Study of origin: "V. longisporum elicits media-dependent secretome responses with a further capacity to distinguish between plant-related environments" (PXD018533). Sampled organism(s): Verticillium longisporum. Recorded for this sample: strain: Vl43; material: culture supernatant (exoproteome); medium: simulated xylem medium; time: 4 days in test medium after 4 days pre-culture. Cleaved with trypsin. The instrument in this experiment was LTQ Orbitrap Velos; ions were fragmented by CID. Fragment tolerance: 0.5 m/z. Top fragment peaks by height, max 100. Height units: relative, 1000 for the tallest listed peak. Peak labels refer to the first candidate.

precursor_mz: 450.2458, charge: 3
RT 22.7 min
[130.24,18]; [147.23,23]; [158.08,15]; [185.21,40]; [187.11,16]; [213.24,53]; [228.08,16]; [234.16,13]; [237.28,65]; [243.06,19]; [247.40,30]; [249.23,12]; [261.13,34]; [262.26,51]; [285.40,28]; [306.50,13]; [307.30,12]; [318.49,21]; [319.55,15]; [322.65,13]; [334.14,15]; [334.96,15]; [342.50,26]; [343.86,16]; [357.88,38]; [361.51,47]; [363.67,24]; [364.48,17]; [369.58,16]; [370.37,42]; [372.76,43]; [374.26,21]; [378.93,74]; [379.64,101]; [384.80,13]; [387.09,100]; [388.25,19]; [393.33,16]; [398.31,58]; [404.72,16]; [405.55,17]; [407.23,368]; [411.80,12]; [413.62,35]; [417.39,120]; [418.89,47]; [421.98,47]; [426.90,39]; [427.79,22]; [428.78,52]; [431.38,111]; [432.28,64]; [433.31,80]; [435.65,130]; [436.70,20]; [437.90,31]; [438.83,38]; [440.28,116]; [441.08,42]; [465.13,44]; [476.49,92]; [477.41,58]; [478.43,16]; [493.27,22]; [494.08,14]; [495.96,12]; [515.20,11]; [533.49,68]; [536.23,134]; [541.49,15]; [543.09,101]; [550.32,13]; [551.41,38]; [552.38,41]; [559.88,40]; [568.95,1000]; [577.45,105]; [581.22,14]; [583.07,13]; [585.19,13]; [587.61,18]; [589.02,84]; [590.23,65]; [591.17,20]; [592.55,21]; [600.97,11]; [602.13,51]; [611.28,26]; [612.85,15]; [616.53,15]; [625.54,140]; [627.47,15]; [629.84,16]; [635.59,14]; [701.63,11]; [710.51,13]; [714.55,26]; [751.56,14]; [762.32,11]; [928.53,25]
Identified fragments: y1 at 147.23, y5 at 577.45, y6 at 714.55, y6 2+ at 357.88, y7 2+ at 407.23, y8 at 928.53, y9 2+ at 533.49, y10 2+ at 568.95, y10 3+ at 379.64, y11 2+ at 625.54, y11 3+ at 417.39, b2 at 213.24, b5 at 536.23, b7 2+ at 387.09, b10 2+ at 552.38, y4-NH3 at 431.38, a2 at 185.21
Top hit: VLAHDVHETTVK (99%)
Precursor error: +0.7 ppm | Intensity explained: 49% | Backbone bonds with an ion: 9 of 11 | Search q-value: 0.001 | Termini: one end was not made by the enzyme